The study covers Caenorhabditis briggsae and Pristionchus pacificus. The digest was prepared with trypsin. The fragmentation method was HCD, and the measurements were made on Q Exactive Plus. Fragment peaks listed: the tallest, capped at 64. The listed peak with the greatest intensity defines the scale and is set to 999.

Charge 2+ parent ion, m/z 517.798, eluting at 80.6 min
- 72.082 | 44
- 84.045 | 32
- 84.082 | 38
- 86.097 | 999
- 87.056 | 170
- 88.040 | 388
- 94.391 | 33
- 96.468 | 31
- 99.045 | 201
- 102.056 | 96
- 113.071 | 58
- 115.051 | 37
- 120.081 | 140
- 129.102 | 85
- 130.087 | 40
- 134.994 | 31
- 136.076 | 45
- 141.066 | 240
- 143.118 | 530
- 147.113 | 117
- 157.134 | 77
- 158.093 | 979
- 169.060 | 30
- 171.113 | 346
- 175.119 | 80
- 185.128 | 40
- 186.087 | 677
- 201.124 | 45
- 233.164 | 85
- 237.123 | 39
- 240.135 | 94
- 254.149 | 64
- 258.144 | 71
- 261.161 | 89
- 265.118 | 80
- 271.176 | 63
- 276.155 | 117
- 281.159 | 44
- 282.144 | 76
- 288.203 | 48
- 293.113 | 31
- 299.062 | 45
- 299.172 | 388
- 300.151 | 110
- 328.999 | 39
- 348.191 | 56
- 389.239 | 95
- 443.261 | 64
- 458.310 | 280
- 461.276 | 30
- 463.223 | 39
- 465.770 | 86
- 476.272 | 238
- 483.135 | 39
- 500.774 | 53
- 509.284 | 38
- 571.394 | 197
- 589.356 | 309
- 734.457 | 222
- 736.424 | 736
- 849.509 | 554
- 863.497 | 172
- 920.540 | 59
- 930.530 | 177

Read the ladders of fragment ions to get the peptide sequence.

The precursor has m/z 517.798 and charge 2+, which gives a neutral mass of 1033.581 Da.

y ladder, starting at 19.018 for water plus a proton, read from the C-terminus:
y1 147.113: +128.095 = K
y2 276.155: +129.042 = E
y3 389.239: +113.084 = L/I
y4 476.272: +87.033 = S
y5 589.356: +113.084 = L/I
y6 736.424: +147.068 = F
y7 849.509: +113.085 = L/I
y8 920.540: +71.031 = A
MH+ exceeds the last y ion by 114.05, corresponding to N

From the N-terminus, the b series, with one proton (1.007) as its origin:
b2 186.087: +185.080 = a gap that fits A + N, or G + Q (order open)
b3 299.172: +113.085 = L/I

Assigned peptide NALFLSLEK, theoretical mass 1033.581 Da. The masses do not tell L from I, so that choice is not read from the ladders.

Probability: 0.99
Peak assignments:
imm(E-18)	84.045
imm(K-17)	84.082
imm(L/I)	86.097
a1	87.056
imm(E)	102.056
imm(F)	120.081
y1-18	129.102
y1-17	130.087
y1	147.113
int(AL-28)	157.134
a2	158.093
b2-17	169.060
int(AL)	185.128
b2	186.087
int(LS)	201.124
int(LF-28)	233.164
y2-18	258.144
int(LF)	261.161
a3	271.176
y2	276.155
b3-18	281.159
b3-17	282.144
b3	299.172
int(FLS)	348.191
y3	389.239
int(LFLS)	461.276
y4	476.272
p-17^2+	509.284
y5	589.356
y6	736.424
y7	849.509
y8	920.540